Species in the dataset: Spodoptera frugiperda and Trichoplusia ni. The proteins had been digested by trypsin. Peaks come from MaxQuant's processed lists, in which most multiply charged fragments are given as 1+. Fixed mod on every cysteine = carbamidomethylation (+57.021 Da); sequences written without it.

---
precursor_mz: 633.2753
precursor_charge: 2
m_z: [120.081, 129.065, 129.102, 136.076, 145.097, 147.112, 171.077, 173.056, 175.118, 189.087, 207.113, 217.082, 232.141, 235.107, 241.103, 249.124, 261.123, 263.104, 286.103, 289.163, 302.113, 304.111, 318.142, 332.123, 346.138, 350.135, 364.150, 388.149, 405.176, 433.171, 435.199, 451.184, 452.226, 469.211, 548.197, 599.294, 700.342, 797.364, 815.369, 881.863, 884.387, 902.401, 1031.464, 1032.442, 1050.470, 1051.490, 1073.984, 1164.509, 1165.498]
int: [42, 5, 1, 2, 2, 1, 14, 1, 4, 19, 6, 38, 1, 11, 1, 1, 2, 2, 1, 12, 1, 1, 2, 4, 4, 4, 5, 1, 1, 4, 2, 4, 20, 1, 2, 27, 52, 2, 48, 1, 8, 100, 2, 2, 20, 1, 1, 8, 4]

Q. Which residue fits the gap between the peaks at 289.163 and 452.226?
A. Gap: 163.063 | Match: tyrosine (Y) | Residue mass: 163.063

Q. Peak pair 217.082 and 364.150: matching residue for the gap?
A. The separation is 147.068, consistent with phenylalanine (F) at residue mass 147.068.

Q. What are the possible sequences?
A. TDFSDTFYGGR (0.99)

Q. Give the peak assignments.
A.
175.118	y1+
232.141	y2+
289.163	y3+
452.226	y4+
599.294	y5+
700.342	y6+
815.369	y7+
902.401	y8+
217.082	b2+
364.150	b3+
451.184	b4+
435.199	y4-NH3+
797.364	y7-H2O+
884.387	y8-H2O+
1031.464	y9-H2O+
1032.442	y9-NH3+
346.138	b3-H2O+
433.171	b4-H2O+
548.197	b5-H2O+
189.087	a2+
207.113	internal FS-CO
235.107	internal FS
249.124	internal TF
263.104	internal DF
286.103	internal SDT-H2O
304.111	internal SDT
332.123	internal DFS-H2O
350.135	internal DFS
469.211	internal TFYG
120.081	immonium F
136.076	immonium Y

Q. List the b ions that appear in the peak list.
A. b2, b3 and b4.

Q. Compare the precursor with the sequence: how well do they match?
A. Expected m/z 633.2753; deviation 0.0 ppm.

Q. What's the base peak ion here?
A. The peak at m/z 902.401 is y8+: the last 8 residues (SDTFYGGR), charge 1+.

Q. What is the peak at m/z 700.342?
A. It is y6+ at m/z 700.342: the last 6 residues (TFYGGR), charge 1+.